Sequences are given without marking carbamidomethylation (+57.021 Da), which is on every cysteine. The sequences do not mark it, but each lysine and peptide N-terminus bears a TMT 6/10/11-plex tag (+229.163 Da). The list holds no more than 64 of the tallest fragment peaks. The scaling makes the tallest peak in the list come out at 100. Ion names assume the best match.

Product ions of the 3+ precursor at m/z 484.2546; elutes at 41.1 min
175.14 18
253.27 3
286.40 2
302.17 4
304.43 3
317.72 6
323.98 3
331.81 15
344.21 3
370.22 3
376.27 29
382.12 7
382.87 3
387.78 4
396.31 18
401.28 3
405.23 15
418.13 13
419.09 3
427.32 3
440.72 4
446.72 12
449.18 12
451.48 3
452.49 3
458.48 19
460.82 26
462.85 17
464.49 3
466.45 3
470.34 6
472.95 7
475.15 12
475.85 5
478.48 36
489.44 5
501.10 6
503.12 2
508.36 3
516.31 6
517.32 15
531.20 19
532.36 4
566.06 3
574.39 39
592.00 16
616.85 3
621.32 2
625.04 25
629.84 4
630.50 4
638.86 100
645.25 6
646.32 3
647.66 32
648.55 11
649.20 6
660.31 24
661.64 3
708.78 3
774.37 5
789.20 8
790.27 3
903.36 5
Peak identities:
175.14: y(1)+
331.81: b(3)++
396.31: b(4)++
418.13: y(3)+
419.09: y(3)+ iso1
460.82: b(5)++
478.48: precursor-H2O+++
517.32: b(6)++
531.20: y(4)+
532.36: y(4)+ iso1
574.39: b(7)++
638.86: b(8)++
645.25: b(3)-NH3+
646.32: b(3)-NH3+ iso1
660.31: y(5)+
774.37: b(4)-NH3+
Top candidate: RFEEELNER
Posterior probability: 99%
Runners-up: none in contention
Elemental formula: C59[13C]4H100N17[15N]O21
Error: +0.3 ppm
Matched intensity: 50%
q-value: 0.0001
Source protein: Adenylate cyclase type 2 (Adcy2, Q80TL1)
Protein positions: 547-555
Measured neutral mass: 1449.742 Da

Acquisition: Species of origin: Mus musculus. For digestion, trypsin was used. Ions fragmented via CID. MS2 resolution: low (0.5 m/z tolerance).